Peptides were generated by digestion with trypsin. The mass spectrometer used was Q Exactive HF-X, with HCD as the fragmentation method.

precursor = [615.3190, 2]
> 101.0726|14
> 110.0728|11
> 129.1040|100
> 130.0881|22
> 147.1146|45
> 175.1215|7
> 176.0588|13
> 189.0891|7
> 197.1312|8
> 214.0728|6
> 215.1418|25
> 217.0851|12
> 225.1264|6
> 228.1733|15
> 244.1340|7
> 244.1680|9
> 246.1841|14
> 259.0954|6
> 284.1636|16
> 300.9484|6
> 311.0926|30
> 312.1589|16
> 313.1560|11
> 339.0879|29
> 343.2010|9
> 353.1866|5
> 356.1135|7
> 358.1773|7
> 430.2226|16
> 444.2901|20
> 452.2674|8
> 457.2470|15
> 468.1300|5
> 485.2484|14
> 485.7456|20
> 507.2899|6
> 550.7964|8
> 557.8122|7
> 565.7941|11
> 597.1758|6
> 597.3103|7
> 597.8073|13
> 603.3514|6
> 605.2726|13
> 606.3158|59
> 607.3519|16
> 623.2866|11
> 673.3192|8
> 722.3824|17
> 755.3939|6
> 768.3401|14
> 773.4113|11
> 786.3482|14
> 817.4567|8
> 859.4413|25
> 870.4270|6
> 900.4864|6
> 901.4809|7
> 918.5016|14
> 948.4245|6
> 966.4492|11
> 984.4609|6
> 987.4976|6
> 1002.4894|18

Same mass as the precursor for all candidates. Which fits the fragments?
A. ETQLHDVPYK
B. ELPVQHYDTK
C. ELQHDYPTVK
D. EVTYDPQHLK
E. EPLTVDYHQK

Answer: C (ELQHDYPTVK).

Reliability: confident, 99%
Assigned peaks: 101.0726 immonium Q, 110.0728 immonium H, 129.1040 y1-H2O, 130.0881 y1-NH3, 147.1146 y1, 215.1418 a2, 225.1264 b2-H2O, 228.1733 y2-H2O, 246.1841 y2, 343.2010 a3, 353.1866 b3-H2O, 430.2226 y7 2+, 444.2901 y4, 485.2484 y8-H2O 2+, 485.7456 y8-NH3 2+, 550.7964 y9 2+, 605.2726 b5-H2O, 606.3158 prec-H2O 2+, 607.3519 y5, 623.2866 b5, 722.3824 y6, 768.3401 b6-H2O, 786.3482 b6, 859.4413 y7, 966.4492 b8-H2O, 984.4609 b8, 987.4976 y8